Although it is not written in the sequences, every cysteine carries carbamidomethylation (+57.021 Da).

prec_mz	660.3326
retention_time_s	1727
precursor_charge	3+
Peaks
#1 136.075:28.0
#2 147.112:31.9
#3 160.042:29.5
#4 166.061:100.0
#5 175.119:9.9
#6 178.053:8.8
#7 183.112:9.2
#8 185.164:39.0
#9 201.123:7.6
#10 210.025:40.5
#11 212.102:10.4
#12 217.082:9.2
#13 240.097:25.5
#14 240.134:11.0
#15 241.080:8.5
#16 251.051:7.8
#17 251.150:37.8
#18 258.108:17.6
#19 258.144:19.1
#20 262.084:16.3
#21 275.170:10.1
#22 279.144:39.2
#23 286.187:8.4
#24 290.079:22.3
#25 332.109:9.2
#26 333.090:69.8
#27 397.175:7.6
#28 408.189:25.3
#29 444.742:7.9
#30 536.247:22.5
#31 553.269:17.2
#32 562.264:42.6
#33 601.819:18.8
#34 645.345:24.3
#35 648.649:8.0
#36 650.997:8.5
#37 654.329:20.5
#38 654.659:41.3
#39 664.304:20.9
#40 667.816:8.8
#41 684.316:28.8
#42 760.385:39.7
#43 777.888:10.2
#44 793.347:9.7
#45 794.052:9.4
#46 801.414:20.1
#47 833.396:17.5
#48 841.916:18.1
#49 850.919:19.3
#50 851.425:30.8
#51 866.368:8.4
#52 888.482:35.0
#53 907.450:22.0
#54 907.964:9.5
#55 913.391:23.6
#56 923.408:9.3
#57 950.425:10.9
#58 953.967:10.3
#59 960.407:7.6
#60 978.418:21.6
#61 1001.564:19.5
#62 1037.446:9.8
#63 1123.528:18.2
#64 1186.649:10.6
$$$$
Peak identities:
166.061  b1
654.659  prec-NH3+++
760.385  y6
279.144  b2
251.150  a2
888.482  y7
147.112  y1
851.425  y14++ iso1
240.097  internal-EQ-H2O
408.189  b3
645.345  y5
536.247  b4
907.450  y15++
978.418  b8
664.304  b5
654.329  prec-H2O+++
1001.564  y8
850.919  y14++
258.144  y2-NH3
841.916  y14-H2O++
258.108  internal-EQ
950.425  a8
1186.649  y10
777.888  y13-NH3++
275.170  y2
793.347  b6
667.816  b11++
444.742  y7++
960.407  b8-H2O
397.175  b6++
Ranked matches:
  [Formyl]-HLEQQEGQLKDLEQQK, probability 85%
Modified residues: formylation on the N-terminus | Formula: C83H135N25O31 | Precursor mass error: +0.2 ppm | Share of listed intensity explained: 54% | Bonds covered: 12 of 15 | Protein's organism: Homo sapiens | Precursor neutral mass: 1977.976 Da | Order not shown by the fragments: G7-Q8, L12-Q14

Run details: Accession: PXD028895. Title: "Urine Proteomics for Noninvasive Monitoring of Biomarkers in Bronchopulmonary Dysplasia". Sample: Homo sapiens. The sample: material: urine; time: within 72 hours of birth; extract: MStern Blotting tryptic digest. Protease: trypsin. Instrument: Q Exactive (fragmentation by HCD).